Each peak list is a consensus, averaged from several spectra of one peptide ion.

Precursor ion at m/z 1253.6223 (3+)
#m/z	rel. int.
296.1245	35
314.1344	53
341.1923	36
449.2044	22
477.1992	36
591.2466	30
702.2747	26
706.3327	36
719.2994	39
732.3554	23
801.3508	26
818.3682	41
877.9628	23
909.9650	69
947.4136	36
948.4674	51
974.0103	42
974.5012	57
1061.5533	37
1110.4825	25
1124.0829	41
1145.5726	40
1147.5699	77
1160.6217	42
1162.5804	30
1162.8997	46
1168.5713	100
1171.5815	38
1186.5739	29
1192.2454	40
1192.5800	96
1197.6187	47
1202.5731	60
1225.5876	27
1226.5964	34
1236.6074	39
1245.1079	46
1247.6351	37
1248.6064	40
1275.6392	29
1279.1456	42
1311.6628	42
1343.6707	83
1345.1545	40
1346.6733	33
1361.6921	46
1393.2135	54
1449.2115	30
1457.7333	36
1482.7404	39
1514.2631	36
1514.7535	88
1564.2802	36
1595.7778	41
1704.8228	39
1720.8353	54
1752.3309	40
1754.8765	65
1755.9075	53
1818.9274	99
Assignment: LAAPSEYNQVEYFSNVKPDLFADVINKFM[Oxidation]AHGK
Confidence: near certain, 99%
Cleavages seen: 18 of 32; Residues whose order the peaks leave open: L1-A2, P4-E6, N8-Q9, S14-V16, P18-F21, N26-K27, F28-A30, H31-K33
Peak assignments:
mz,ion
341.1923,y3
706.3327,y6
948.4674,y8
1061.5533,y9
1160.6217,y10
1275.6392,y11
1346.6733,y12
1818.9274,y16
909.9650,y16(2+)
974.0103,y17(2+)
1124.0829,y20(2+)
1197.6187,y21(2+)
1279.1456,y22(2+)
1343.6707,y23(2+)
1393.2135,y24(2+)
1514.2631,y26(2+)
1595.7778,y27(2+)
1752.3309,y30(2+)
1168.5713,y30(3+)
1192.2454,y31(3+)
732.3554,b7
1202.5731,b11
1704.8228,y15-NH3
877.9628,y16-CH4SO(2+)
1311.6628,y23-CH4SO(2+)
1247.6351,precursor-H2O(3+)
296.1245,internal-PSE-H2O
314.1344,internal-PSE
477.1992,internal-PSEY
591.2466,internal-PSEYN
719.2994,internal-PSEYNQ
974.5012,y17(2+) 13C
1192.5800,y31(3+) 13C
1514.7535,y26(2+) 13C

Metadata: The origin of the sample is Escherichia coli. The spectra were recorded with HCD fragmentation.